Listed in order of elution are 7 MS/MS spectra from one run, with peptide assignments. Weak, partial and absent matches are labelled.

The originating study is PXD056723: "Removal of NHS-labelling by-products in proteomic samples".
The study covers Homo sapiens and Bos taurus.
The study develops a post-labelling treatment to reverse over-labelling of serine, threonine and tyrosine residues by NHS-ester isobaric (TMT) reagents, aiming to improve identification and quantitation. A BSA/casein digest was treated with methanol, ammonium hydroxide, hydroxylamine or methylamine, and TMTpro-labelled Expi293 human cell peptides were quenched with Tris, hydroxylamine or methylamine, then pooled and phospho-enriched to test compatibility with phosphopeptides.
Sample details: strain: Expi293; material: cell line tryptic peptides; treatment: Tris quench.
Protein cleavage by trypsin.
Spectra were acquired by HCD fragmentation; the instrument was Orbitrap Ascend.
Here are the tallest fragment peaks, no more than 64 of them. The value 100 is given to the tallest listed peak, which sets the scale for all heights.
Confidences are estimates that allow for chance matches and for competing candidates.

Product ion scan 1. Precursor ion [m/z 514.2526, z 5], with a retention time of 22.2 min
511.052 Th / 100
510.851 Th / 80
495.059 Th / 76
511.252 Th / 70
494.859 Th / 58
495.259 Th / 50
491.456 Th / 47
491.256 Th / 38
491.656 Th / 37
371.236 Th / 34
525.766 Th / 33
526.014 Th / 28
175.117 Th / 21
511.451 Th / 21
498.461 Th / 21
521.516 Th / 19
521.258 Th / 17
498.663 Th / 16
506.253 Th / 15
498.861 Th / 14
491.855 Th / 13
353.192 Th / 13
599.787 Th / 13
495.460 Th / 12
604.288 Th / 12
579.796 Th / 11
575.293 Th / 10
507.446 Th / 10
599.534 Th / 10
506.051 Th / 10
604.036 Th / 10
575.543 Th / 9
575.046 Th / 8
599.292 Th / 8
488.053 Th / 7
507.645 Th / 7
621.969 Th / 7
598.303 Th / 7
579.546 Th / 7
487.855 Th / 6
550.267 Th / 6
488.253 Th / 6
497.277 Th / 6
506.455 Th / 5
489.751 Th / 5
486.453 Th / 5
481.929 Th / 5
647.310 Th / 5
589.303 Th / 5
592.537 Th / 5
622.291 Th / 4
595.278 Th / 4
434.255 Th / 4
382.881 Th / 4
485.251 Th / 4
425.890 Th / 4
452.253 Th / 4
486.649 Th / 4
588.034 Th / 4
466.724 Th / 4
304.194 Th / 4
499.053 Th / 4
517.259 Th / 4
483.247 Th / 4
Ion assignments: none made
Interpretation: unidentified

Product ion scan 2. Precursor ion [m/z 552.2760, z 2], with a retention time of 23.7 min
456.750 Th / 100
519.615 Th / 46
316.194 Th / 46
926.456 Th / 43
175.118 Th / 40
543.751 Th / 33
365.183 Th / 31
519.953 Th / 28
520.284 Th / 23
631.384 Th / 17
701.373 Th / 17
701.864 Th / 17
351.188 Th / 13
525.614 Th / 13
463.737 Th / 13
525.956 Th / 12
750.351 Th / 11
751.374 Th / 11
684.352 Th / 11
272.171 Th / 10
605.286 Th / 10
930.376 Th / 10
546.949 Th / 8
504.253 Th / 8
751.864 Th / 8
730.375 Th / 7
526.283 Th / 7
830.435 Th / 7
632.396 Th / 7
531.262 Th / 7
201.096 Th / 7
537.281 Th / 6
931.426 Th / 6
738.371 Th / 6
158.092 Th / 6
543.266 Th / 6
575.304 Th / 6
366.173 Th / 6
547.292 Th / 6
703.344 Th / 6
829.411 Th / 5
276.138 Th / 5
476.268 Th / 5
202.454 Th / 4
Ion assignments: none made
Interpretation: unidentified

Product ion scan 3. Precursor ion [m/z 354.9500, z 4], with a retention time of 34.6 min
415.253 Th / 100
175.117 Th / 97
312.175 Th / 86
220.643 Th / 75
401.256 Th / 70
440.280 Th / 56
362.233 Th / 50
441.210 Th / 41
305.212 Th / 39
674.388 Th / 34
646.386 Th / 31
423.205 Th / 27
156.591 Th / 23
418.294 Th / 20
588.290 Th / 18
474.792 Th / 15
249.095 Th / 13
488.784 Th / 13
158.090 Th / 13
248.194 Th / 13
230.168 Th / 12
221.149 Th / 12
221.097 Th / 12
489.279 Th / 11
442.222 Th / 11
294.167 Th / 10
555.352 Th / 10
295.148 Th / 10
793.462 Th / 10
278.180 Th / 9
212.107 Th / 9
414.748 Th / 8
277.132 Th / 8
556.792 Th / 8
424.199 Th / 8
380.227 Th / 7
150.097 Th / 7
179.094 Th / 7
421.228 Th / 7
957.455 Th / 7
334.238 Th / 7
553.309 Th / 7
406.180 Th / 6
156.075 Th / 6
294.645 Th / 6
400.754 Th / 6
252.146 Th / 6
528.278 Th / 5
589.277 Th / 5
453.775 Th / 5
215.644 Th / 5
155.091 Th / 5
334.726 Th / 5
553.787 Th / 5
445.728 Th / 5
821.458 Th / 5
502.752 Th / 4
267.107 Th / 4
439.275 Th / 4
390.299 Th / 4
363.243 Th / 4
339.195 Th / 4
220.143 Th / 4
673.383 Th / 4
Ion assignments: none made
Interpretation: unknown

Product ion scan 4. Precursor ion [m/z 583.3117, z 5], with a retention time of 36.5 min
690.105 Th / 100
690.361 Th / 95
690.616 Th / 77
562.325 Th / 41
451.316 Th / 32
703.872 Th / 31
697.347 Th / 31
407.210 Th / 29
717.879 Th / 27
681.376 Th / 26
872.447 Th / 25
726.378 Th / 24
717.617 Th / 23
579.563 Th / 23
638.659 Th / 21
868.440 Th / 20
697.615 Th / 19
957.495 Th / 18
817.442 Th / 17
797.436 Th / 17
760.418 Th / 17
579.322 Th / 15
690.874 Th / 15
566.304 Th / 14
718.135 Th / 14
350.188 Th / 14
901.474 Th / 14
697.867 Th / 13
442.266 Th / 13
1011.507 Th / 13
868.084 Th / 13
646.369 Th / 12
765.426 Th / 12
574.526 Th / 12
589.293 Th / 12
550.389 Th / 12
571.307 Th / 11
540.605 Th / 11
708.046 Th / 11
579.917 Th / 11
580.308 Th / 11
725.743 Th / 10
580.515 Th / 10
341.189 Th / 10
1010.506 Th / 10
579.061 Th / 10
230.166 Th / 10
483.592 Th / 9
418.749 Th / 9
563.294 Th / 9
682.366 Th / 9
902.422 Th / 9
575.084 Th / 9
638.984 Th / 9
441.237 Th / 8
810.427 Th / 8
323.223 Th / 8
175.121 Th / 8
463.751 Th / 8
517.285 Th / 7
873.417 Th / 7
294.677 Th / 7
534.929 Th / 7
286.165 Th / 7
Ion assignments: none made
Interpretation: no peptide assigned

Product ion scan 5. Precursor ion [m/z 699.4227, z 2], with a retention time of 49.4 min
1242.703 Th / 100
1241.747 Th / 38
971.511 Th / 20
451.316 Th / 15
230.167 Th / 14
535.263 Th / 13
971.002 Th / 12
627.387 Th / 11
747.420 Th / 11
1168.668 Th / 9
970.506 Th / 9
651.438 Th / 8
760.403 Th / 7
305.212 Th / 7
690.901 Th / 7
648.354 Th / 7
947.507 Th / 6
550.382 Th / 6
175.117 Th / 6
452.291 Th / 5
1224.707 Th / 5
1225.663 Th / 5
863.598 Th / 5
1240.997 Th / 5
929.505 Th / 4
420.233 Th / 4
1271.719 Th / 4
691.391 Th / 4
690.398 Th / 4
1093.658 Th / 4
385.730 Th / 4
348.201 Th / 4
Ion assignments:
- intact tag, 305.212
- b1, 420.233
- y1, 451.316
- b2, 535.263
- y2, 550.382
- b3, 648.354
- y3, 651.438
- prec-NH3++, 690.901
- b4, 747.420
- y5, 863.598
- b6-H2O, 929.505
Interpretation: [TMTpro]-DDLVTVK[TMTpro] (prob. 80%); or other (prob. 20%)

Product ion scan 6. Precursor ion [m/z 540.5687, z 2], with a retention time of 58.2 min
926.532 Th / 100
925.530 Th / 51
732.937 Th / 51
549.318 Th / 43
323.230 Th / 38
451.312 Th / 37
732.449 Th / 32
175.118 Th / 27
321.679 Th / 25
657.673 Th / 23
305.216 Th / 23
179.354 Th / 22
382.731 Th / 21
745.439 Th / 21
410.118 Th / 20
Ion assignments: none made
Interpretation: no reliable match

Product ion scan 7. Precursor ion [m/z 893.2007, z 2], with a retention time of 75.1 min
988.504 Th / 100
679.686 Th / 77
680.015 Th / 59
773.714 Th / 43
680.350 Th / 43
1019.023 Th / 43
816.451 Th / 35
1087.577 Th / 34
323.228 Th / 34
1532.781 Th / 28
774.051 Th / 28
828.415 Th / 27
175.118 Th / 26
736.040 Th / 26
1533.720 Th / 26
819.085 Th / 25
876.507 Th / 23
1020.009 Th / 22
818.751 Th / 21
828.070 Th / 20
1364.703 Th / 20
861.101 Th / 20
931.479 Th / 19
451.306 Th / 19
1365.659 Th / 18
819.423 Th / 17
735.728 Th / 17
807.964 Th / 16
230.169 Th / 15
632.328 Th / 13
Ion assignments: none made
Interpretation: no confident match